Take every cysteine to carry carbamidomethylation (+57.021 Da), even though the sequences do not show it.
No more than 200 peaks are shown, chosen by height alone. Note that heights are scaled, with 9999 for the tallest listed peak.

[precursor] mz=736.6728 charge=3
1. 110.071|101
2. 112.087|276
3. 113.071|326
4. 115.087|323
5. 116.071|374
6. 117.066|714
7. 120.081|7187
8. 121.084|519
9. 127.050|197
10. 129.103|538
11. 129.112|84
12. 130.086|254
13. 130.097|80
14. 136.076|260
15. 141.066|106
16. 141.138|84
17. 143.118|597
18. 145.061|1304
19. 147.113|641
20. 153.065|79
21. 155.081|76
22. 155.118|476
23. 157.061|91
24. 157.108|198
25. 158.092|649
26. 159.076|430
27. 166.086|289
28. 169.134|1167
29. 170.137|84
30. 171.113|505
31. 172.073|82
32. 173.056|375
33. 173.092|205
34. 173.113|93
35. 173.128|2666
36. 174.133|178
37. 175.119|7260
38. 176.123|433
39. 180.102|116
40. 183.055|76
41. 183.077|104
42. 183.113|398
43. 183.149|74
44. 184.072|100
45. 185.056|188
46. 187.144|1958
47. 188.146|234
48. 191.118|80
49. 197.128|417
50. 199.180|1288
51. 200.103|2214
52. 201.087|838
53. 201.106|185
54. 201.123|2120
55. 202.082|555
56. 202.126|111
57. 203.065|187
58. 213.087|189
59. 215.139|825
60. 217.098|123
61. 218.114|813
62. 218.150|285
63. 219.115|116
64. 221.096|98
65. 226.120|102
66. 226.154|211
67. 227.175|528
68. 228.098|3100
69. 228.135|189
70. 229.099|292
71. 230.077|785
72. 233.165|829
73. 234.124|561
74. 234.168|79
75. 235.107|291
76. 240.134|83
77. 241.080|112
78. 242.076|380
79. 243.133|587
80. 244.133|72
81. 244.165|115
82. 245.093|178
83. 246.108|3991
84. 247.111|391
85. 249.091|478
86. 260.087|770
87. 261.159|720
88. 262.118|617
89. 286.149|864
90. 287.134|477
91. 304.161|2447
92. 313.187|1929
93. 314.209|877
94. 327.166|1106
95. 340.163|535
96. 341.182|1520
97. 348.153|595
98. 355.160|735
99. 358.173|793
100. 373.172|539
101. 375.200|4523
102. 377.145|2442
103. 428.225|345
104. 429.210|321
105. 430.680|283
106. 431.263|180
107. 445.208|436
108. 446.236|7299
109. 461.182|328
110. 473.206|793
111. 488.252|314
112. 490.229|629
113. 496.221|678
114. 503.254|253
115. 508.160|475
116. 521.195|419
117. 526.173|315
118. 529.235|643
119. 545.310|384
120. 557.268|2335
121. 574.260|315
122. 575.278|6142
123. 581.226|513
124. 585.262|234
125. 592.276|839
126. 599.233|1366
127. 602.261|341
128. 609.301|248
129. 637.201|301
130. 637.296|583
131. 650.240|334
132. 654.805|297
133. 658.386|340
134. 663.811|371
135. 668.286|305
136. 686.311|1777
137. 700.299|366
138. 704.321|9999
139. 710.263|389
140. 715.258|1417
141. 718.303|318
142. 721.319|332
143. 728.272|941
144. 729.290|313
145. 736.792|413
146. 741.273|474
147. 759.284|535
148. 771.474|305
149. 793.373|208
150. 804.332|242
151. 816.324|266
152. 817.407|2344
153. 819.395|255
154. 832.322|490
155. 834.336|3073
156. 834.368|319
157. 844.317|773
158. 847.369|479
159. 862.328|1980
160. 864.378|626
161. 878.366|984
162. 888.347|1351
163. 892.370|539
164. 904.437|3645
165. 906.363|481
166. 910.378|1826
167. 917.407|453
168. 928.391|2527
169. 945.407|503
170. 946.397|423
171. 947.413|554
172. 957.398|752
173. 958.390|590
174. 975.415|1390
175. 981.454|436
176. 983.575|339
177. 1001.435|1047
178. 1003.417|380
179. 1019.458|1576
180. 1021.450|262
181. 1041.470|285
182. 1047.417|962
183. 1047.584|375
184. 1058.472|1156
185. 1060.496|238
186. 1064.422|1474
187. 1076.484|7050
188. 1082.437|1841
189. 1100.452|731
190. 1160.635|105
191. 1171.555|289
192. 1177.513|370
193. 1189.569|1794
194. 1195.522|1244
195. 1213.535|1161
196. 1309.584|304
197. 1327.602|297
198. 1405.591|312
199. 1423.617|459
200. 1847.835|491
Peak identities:
y1 +R 175.119
y2 +E 304.161
y3 +A 375.200
y4 +A 446.236
y5 +E 575.278
y6 +E 704.321
y7 +I 817.407
y8 +S 904.437
y10 +GD 1076.484
b2 +SG 145.061
b3 +T 246.108
b7 759.284
b8 +F 906.363
y1-H2O 157.108
y1-NH3 158.092
y2-H2O 286.149
y2-NH3 287.134
y3-NH3 358.173
y4-H2O 428.225
y4-NH3 429.210
y5-H2O 557.268
y6-H2O 686.311
y10-H2O 1058.472
b2-H2O 127.050
b3-H2O 228.098
b4-H2O 341.182
b5-H2O 488.252
b7-H2O 741.273
b8-H2O 888.347
b9-H2O 1001.435
a2 117.066
a3 218.114
a8 878.366
int GT-H2O 141.066
int IG-CO 143.118
int GT 159.076
int IG 171.113
int GD 173.056
int EA-CO 173.092
int SI-CO 173.128
int EA-H2O 183.077
int SI-H2O 183.113
int DS-H2O 185.056
int TI-CO 187.144
int TI-H2O 197.128
int LI-CO 199.180
int EA 201.087
int SI 201.123
int DS 203.065
int TI 215.139
int LI 227.175
int IF-CO 233.165
int NF-CO 234.124
int GDS-H2O 242.076
int IE 243.133
int GDS 260.087
int IF 261.159
int NF 262.118
int IGDS 373.172
int FLIG 431.263
imm(R-NH3) 112.087
imm(F) 120.081
imm(F) iso1 121.084
int SI-CO iso1 174.133
y1 iso1 176.123
int TI-CO iso1 188.146
int SI iso1 202.126
a3 iso1 219.115
b3-H2O iso1 229.099
int IF-CO iso1 234.168
b3 iso1 247.111
Top candidate: SGTIFDNFLIGDSIEEAAER plus an aluminium ion in place of three protons (+23.958 Da), site not determined [90%]

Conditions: Organisms in this study: Spodoptera frugiperda and Trichoplusia ni. Experimental condition: strain: Sf21; material: cells; extract: tryptic peptides, high pH reversed-phase prefractionated; method: MaxQuant Andromeda peak list, HCD FTMS. Proteins were proteolysed with trypsin. Processing: isotope clusters collapsed and converted to charge 1; other peaks left as measured.